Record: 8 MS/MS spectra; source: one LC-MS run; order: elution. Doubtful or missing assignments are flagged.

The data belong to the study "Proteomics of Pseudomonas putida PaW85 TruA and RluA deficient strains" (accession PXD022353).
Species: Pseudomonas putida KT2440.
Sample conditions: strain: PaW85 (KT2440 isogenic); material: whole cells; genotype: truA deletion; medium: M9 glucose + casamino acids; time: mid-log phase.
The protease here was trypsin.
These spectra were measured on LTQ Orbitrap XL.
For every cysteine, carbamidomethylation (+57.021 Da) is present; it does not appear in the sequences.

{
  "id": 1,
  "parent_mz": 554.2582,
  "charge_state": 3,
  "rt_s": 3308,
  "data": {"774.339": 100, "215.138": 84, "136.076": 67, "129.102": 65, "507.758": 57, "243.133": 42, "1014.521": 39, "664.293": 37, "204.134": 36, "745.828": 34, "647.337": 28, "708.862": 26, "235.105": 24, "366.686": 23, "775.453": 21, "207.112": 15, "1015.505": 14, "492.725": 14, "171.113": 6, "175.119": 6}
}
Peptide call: LGYDEVHN[+0.9840]ARGEDGK, probability 0.85
PTMs: deamidation on N8; Formula: C69H105N21O27; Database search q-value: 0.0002; From protein: Outer membrane porin F (oprF, Q88L46); Location: 70-84
Assignments: {"129.10": "y1-18", "136.08": "immonium Y", "171.11": "b2", "204.13": "y2", "366.69": "y7^2+", "492.73": "y9^2+", "664.29": "y12^2+", "745.83": "y13^2+", "774.34": "y14^2+"}

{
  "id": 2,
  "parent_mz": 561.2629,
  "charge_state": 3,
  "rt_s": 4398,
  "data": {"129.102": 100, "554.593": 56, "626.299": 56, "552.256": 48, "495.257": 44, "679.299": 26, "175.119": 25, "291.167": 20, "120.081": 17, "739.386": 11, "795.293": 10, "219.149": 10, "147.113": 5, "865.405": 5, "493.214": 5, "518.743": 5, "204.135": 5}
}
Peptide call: EGSEDHGTKLMGFSGK as its M+2 isotope, probability 0.90
PTMs: none; Formula: C70H110N20O26S; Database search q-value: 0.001; From protein: NADH-quinone oxidoreductase subunit F (nuoF, Q88FH3); Location: 250-265
Assignments: {"120.08": "immonium F", "129.10": "y1-18", "147.11": "y1", "204.14": "y2", "291.17": "y3", "495.26": "y5", "518.74": "b10-18^2+", "554.59": "precursor-18^3+", "626.30": "y6", "739.39": "y7", "795.29": "b8-18"}

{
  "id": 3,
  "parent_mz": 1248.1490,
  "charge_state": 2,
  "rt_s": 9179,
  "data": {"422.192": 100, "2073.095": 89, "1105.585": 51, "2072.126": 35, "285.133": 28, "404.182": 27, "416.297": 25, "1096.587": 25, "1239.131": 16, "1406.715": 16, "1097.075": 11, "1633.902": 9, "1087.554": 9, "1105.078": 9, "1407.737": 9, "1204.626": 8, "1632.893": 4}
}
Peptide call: FHHPENVLITTPANYVEDLRK as its M+2 isotope, probability 0.90
PTMs: none; Formula: C113H173N31O33; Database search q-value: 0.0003; From protein: Glycine--tRNA ligase beta subunit (glyS, Q88RR9); Location: 187-207
Assignments: {"285.13": "b2", "404.18": "b3-18", "416.30": "y3", "422.19": "b3", "1087.55": "b9", "1105.08": "y19^2+", "1105.59": "y19^2+ isotope", "1204.63": "y10", "1406.72": "y12", "1632.89": "y14", "1633.90": "y14 isotope"}

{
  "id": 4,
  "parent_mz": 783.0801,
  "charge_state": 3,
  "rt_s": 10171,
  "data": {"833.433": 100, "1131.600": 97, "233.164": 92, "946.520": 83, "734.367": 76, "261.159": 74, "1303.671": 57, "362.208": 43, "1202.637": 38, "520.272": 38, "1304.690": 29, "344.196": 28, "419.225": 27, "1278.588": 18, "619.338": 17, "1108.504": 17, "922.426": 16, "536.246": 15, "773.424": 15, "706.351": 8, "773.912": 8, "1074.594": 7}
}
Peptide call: VKDEIEKIIGIDATDAVACSAK as its M+1 isotope, probability 0.60
Assignments: {"536.25": "y5", "706.35": "y7", "922.43": "y9", "1278.59": "y13"}

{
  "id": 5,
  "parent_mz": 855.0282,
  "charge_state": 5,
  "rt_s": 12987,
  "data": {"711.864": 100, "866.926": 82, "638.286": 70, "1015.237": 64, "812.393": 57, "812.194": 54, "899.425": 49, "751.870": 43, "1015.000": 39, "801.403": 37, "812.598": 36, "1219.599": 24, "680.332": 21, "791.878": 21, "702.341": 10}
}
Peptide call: VINQDEQLFGKVDHLLETGANDVMVVKPCAGSLDDRER as its M+3 isotope, probability 0.45
Assignments: {"638.29": "y11^2+", "702.34": "y12^2+", "751.87": "y13^2+", "801.40": "y14^2+", "866.93": "y15^2+"}

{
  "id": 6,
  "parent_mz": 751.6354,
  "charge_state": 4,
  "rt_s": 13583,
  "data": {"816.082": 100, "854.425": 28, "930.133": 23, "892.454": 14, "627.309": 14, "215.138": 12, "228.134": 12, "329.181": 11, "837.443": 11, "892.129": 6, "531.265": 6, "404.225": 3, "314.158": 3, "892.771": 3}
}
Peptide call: TLNLDPASVLFVGDDLRDIESGRDAGTR as its M+1 isotope, probability 0.60
Assignments: {"215.14": "b2", "228.13": "LN internal", "329.18": "b3", "404.23": "y4", "531.27": "y10^2+", "816.08": "y23^3+", "854.43": "y24^3+", "930.13": "y26^3+"}

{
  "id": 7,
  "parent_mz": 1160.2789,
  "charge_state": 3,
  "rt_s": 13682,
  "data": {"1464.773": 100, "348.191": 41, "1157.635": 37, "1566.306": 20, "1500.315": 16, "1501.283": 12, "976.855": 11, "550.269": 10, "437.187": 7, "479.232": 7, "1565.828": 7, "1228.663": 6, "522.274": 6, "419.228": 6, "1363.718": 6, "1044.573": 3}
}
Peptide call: AYIMAPGSSVDVLLRPDDIVHAPGSALMANIVGK as its M+1 isotope, probability 0.60
Assignments: {"348.19": "b3", "479.23": "b4", "522.27": "y11-17^2+", "550.27": "b5", "1157.64": "y12", "1228.66": "y13", "1500.32": "y30^2+", "1565.83": "y31^2+"}

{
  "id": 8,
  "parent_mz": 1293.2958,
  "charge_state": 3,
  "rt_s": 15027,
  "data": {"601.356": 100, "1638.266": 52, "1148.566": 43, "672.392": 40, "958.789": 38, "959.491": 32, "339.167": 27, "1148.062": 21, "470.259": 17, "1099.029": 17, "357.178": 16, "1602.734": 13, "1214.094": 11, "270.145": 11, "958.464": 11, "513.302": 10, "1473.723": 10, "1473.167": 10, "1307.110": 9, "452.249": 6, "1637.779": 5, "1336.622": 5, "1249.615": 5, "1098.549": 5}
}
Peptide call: DLAFKDGVIPAAQIHQ[+0.9840]CEMAVMADNFACVAPTASLI as its M+2 isotope, probability 0.25; or DLAFKDGVIPAAQ[+0.9840]IHQCEMAVMADNFACVAPTASLI as its M+2 isotope, probability 0.25; or DLAFKDGVIPAAQIHQCEMAVMADN[+0.9840]FACVAPTASLI as its M+2 isotope, probability 0.05
Assignments under the best match: {"270.15": "APT internal", "357.18": "PTAS internal", "470.26": "PTASL internal", "601.36": "y6", "672.39": "y7", "1099.03": "b20^2+", "1148.57": "b21^2+", "1214.09": "b22^2+", "1249.62": "b23^2+", "1307.11": "b24^2+", "1473.17": "b27^2+", "1602.73": "b29^2+", "1638.27": "b30^2+"}